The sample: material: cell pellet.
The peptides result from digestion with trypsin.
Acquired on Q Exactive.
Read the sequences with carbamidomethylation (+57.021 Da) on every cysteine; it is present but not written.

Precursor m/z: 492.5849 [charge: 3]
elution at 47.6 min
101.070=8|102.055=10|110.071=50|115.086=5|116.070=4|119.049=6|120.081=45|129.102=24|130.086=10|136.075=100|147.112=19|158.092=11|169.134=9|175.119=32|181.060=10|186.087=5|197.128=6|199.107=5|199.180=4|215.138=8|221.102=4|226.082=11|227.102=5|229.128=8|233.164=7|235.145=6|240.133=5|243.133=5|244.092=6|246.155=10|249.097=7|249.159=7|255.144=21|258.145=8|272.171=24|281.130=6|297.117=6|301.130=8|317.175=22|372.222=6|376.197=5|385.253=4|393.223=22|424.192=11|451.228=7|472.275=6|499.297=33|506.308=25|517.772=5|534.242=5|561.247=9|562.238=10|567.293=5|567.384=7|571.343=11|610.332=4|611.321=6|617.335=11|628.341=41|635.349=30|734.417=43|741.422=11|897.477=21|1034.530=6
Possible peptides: {"QNAQHYVELFAR": 0.99}
Mods: none
Molecular formula: C66H98N20O19
Theoretical neutral mass: 1474.7317 Da
Bonds covered: 8 of 11
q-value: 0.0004
Observed mass: 1474.733 Da
Assignments: {"a1": 101.070, "imm E": 102.055, "imm H": 110.071, "imm F": 120.081, "imm Y": 136.075, "y1-NH3": 158.092, "y1": 175.119, "int. NA": 186.087, "int. EL-CO": 215.138, "b2-NH3": 226.082, "y2-NH3": 229.128, "int. EL": 243.133, "y2": 246.155, "b5-H2O^2": 281.130, "b3-NH3": 297.117, "int. HY": 301.130, "y3-NH3": 376.197, "y3": 393.223, "b4-H2O": 424.192, "y4": 506.308, "y8^2": 517.772, "b5-H2O": 561.247, "b5-NH3": 562.238, "y5-H2O": 617.335, "y5": 635.349, "y6": 734.417, "y7": 897.477, "y8": 1034.530}
Another precursor seems to contribute: KETIVYIENIPR, 3+, precursor 492.28. Ions: b2 258.145, y2 272.171, y3 385.253, b4 472.275, y4 499.297, b5 571.343, y5 628.341, y6 741.422